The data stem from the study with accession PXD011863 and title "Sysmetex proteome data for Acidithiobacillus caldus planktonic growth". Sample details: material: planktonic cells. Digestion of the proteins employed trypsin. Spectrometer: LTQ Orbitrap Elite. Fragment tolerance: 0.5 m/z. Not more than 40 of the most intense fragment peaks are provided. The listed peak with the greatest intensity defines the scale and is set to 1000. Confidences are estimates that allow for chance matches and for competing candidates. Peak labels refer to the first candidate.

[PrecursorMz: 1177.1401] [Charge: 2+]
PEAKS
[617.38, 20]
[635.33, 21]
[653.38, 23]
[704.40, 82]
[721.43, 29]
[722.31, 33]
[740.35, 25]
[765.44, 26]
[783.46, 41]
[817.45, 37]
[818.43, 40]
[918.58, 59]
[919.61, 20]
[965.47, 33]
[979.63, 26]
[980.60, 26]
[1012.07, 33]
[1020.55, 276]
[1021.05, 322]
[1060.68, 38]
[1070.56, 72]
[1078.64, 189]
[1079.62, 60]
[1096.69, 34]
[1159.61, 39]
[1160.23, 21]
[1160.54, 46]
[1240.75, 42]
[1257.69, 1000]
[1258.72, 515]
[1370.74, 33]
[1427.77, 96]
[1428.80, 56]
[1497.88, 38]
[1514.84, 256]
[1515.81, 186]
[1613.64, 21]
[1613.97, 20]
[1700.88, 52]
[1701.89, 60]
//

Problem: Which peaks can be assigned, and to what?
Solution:
| m/z | ion |
|---|---|
| 617.38 | y7 |
| 704.40 | y8 +S |
| 817.45 | y9 +L |
| 918.58 | y10 +T |
| 1160.54 | y13 +NGA |
| 1257.69 | y14 +P |
| 1370.74 | y15 +L |
| 1427.77 | y16 +G |
| 1514.84 | y17 +S |
| 1613.97 | y18 +V |
| 1700.88 | y19 +S |
| 1020.55 | y22++ +PEL |
| 653.38 | b6 |
| 740.35 | b7 +S |
| 1096.69 | b11 |
| 1240.75 | y14-NH3 |
| 1497.88 | y17-NH3 |
| 635.33 | b6-H2O |
| 722.31 | b7-H2O |
| 965.47 | b10-H2O |
| 1078.64 | b11-H2O |
| 919.61 | y10 M+1 |
| 1258.72 | y14 M+1 |
| 1428.80 | y16 M+1 |
| 1515.81 | y17 M+1 |
| 1701.89 | y19 M+1 |

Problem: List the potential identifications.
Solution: LTVPELSVSGLPNGATLSGGGIASR (confidence 99%)